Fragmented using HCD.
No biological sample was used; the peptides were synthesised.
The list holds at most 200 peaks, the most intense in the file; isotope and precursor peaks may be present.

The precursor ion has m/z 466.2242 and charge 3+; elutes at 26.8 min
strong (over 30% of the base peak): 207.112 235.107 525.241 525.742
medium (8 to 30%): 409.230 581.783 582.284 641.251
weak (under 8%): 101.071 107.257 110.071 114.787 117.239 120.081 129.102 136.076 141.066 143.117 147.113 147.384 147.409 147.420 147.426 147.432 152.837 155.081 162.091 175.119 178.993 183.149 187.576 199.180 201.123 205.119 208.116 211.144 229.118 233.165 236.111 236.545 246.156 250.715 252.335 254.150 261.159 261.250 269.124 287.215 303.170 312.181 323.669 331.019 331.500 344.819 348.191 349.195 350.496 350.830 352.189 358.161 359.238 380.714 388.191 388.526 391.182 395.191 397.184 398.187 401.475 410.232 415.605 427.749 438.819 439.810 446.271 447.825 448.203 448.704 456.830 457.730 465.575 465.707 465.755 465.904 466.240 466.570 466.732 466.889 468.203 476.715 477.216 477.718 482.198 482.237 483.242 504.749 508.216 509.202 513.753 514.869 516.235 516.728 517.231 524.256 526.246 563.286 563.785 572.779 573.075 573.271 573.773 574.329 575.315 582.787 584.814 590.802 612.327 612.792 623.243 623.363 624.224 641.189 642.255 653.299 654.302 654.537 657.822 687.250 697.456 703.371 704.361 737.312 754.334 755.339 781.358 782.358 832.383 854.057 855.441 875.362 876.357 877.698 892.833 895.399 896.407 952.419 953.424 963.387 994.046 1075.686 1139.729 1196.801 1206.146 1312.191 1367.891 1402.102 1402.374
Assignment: SFLPGNQEDPHR, 99%
Modifications: none; Calculated monoisotopic mass: 1395.6531 Da; Bonds covered: 10 of 11
Annotated peaks:
101.071: imm. Q
110.071: imm. H
120.081: imm. F
155.081: int. PG
175.119: y1
183.149: int. LP-CO
205.119: y3^2
207.112: a2
208.116: a2 M+1
211.144: int. LP
233.165: int. FL-CO
235.107: b2
236.111: b2 M+1
261.159: int. FL
269.124: int. PGN
312.181: y2
348.191: b3
349.195: b3 M+1
350.496: y9^3
350.830: y9^3 M+1
388.191: y10^3
388.526: y10^3 M+1
391.182: y6^2
397.184: int. PGNQ
398.187: int. PGNQ M+1
409.230: y3
410.232: y3 M+1
448.203: y7^2
448.704: y7^2 M+1
468.203: y8-NH3^2
476.715: y8^2
477.216: y8^2 M+1
477.718: y8^2 M+2
516.235: y9-H2O^2
516.728: y9-NH3^2
517.231: y9-NH3^2 M+1
524.256: y4
525.241: y9^2
525.742: y9^2 M+1
526.246: y9^2 M+2
572.779: y10-H2O^2
573.271: y10-NH3^2
573.773: y10-NH3^2 M+1
581.783: y10^2
582.284: y10^2 M+1
582.787: y10^2 M+2
641.251: int. PGNQED
642.255: int. PGNQED M+1
653.299: y5
654.302: y5 M+1
781.358: y6
782.358: y6 M+1
895.399: y7
896.407: y7 M+1
952.419: y8
953.424: y8 M+1